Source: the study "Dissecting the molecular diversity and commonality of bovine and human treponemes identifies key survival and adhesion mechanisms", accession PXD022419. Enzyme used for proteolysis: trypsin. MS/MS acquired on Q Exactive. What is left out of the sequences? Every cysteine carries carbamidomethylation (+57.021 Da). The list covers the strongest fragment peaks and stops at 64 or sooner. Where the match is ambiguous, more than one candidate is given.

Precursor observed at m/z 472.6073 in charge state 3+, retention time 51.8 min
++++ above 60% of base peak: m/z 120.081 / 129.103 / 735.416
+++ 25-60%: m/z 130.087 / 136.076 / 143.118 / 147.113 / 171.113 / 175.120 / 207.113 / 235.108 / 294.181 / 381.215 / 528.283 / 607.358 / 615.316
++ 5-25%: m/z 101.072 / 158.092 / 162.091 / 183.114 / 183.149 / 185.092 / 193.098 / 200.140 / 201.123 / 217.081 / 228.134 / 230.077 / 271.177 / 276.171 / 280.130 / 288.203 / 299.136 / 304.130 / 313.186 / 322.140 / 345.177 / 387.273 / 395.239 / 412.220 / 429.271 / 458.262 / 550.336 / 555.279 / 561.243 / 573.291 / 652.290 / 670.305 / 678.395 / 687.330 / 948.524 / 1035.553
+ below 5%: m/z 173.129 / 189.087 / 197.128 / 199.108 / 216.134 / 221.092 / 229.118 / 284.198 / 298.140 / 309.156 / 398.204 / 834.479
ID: AVLPSNVGAGYVLR
Probability correct: 99%
Modifications: none | Precursor error: +4.8 ppm | Explained intensity: 32% | Backbone bonds with an ion: 12 of 13 | Protein match: Alanine--tRNA ligase (alaS, A0AA87NP49)
Peak assignments: 136.08 -> Y immonium, 143.12 -> a2, 158.09 -> y1-NH3, 171.11 -> b2, 175.12 -> y1, 228.13 -> int(VGA), 271.18 -> y2-NH3, 284.20 -> b3, 288.20 -> y2, 299.14 -> int(PSN), 387.27 -> y3, 398.20 -> int(PSNV), 412.22 -> int(LPSN), 550.34 -> y4, 607.36 -> y5, 678.40 -> y6, 735.42 -> y7, 834.48 -> y8, 948.52 -> y9, 1035.55 -> y10
Further peaks fit a co-eluting peptide: KSELDNLSFSFK [z=3] - 147.11 -> y1, 216.13 -> b2, 294.18 -> y2, 345.18 -> b3, 381.22 -> y3, 458.26 -> b4, 528.28 -> y4, 573.29 -> b5, 615.32 -> y5, 687.33 -> b6